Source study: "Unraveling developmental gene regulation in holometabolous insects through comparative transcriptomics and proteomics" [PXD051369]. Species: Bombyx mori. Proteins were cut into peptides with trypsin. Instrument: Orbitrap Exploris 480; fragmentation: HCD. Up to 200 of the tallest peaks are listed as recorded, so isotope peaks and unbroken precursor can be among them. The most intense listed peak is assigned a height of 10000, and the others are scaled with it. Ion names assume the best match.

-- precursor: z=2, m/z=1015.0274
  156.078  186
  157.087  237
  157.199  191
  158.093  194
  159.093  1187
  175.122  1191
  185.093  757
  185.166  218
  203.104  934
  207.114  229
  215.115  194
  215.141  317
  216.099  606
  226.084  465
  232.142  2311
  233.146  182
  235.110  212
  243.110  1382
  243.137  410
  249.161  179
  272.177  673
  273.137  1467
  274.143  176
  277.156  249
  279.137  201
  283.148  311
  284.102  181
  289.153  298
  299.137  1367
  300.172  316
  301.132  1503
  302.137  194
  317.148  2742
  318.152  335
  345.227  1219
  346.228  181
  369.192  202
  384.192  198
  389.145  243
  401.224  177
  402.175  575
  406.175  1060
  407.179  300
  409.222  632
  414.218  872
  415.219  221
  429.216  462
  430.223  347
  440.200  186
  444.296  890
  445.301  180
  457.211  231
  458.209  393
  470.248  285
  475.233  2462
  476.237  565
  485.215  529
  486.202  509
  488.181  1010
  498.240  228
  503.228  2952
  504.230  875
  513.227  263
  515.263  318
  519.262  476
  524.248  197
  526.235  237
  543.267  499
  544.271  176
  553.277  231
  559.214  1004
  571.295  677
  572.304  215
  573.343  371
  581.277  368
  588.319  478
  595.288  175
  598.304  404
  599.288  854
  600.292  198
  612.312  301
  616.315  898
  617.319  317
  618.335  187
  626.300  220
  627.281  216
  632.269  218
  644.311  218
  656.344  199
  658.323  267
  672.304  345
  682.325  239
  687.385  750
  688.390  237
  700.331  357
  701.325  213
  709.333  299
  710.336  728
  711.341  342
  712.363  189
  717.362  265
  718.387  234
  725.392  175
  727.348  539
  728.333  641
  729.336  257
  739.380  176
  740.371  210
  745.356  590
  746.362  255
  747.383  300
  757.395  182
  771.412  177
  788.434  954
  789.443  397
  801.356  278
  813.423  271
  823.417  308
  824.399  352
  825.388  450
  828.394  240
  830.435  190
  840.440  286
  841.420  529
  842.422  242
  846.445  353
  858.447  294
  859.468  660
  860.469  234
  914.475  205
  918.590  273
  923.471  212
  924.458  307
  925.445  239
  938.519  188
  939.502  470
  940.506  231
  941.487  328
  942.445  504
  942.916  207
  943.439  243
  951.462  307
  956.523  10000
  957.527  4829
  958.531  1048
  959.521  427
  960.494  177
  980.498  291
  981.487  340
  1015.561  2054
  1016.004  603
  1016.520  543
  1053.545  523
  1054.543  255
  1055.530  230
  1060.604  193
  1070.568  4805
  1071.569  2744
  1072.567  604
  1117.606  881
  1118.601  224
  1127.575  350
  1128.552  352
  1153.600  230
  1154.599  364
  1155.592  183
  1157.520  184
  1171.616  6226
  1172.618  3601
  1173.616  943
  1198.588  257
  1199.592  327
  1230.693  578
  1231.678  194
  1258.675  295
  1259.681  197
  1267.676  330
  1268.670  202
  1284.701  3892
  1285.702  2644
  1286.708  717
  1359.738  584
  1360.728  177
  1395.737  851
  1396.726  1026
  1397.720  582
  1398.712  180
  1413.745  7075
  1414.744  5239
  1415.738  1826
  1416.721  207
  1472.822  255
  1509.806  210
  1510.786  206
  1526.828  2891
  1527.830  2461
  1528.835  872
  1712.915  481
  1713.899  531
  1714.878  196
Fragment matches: 175.122 y1 +R, 232.142 y2 +G, 345.227 y3 +I, 444.296 y4 +V, 573.343 y5 +E, 687.385 y6 +N, 788.434 y7 +T, 859.468 y8 +A, 956.523 y9 +P, 1070.568 y10 +N, 1171.616 y11 +T, 1284.701 y12 +L, 1413.745 y13 +E, 1526.828 y14 +I, 1712.915 y15 +W, 203.104 b2 +TT, 317.148 b3 +N, 503.228 b4 +W, 616.315 b5 +I, 745.356 b6 +E, 858.447 b7 +L, 158.093 y1-NH3, 215.115 y2-NH3, 771.412 y7-NH3, 938.519 y9-H2O, 939.502 y9-NH3, 470.248 y9-NH3++, 1053.545 y10-NH3, 1153.600 y11-H2O, 1154.599 y11-NH3, 1267.676 y12-NH3, 1395.737 y13-H2O, 1396.726 y13-NH3, 1509.806 y14-NH3, 185.093 b2-H2O, 299.137 b3-H2O, 485.215 b4-H2O, 486.202 b4-NH3, 598.304 b5-H2O, 599.288 b5-NH3, 727.348 b6-H2O, 728.333 b6-NH3, 841.420 b7-NH3, 941.487 b8-H2O, 1055.530 b9-H2O, 289.153 a3, 475.233 a4, 588.319 a5, 717.362 a6, 215.141 internal-LT, 216.099 internal-TN, 243.137 internal-IE, 272.177 internal-WI-CO, 273.137 internal-NW-CO, 300.172 internal-WI, 301.132 internal-NW, 384.192 internal-TNPA, 414.218 internal-NWI, 429.216 internal-WIE, 515.263 internal-TNWI, 159.093 imm W, 233.146 y2 isotope, 274.143 internal-NW-CO isotope, 302.137 internal-NW isotope, 318.152 b3 isotope, 346.228 y3 isotope, 415.219 internal-NWI isotope, 445.301 y4 isotope, 476.237 a4 isotope, 504.230 b4 isotope, 600.292 b5-NH3 isotope, 617.319 b5 isotope, 688.390 y6 isotope, 729.336 b6-NH3 isotope, 746.362 b6 isotope, 789.443 y7 isotope, 842.422 b7-NH3 isotope, 860.469 y8 isotope, 940.506 y9-NH3 isotope, 957.527 y9 isotope, 958.531 y9 2nd isotope, 1054.543 y10-NH3 isotope, 1071.569 y10 isotope, 1072.567 y10 2nd isotope, 1155.592 y11-NH3 isotope, 1172.618 y11 isotope, 1173.616 y11 2nd isotope, 1268.670 y12-NH3 isotope, 1285.702 y12 isotope, 1286.708 y12 2nd isotope, 1397.720 y13-NH3 isotope, 1398.712 y13-NH3 2nd isotope, 1414.744 y13 isotope, 1415.738 y13 2nd isotope, 1527.830 y14 isotope, 1528.835 y14 2nd isotope
Candidate peptides:
* TTNWIELTNPATNEVIGR (confidence 0.99)
Chemical formula: C88H141N25O30
Intensity explained: 75%
Bonds covered: 16 of 17
Source protein: Probable methylmalonate-semialdehyde/malonate-semialdehyde dehydrogenase [acylating], mitochondrial (A0A8R1WNM9)
Protein's organism: Bombyx mori
Stretches of unproven order: none